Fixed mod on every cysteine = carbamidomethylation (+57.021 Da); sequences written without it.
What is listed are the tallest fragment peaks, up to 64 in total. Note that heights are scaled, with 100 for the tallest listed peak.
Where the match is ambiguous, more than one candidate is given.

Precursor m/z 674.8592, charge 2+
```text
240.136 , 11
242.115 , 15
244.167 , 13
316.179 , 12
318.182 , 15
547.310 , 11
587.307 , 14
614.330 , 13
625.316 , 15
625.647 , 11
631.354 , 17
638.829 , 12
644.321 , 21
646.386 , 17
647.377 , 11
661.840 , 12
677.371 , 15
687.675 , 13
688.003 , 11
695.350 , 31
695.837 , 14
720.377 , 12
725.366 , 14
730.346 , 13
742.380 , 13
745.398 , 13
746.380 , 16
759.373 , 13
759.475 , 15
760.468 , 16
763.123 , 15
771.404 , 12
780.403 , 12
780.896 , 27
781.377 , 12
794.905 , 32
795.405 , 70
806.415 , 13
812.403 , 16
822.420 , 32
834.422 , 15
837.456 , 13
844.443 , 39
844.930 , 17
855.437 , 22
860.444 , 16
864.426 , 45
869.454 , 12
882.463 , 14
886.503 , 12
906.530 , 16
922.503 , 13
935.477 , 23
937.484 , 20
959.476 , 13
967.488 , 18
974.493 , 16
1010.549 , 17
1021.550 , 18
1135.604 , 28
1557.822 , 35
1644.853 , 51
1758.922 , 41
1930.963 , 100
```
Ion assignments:
  547.310 y5
  646.386 y6 +V
  759.475 y7 +L
  906.530 y8 +F
  1021.550 y9 +D
  1135.604 y10 +N
Best match: GGVNDFLVEGITK
Certainty: 90%
Modified residues: none
Elemental formula: C60H97N15O20
Calculated mass: 1347.7034 Da
Mass error: +0.3 ppm
Matched intensity: 8%
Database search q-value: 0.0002
Protein's organism: Candida albicans
Residues whose order the peaks leave open: G1-V3, E9-K13

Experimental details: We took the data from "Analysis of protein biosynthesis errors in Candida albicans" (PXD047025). Sample source (organism): Candida albicans. Glass-bead lysis, then 12% SDS-PAGE with 8 gel fractions per lane and in-gel tryptic digestion. C18 nanoLC with a 92 min gradient on a Q Exactive, DDA top-10 HCD. Reinjections used exclusion lists of the most abundant peptides. Sample details: strain: T0; genotype: wild type; material: cells; medium: YPD; time: exponential phase (OD 1.0-1.5). Protein digestion was performed with trypsin. Instrument of acquisition: Q Exactive.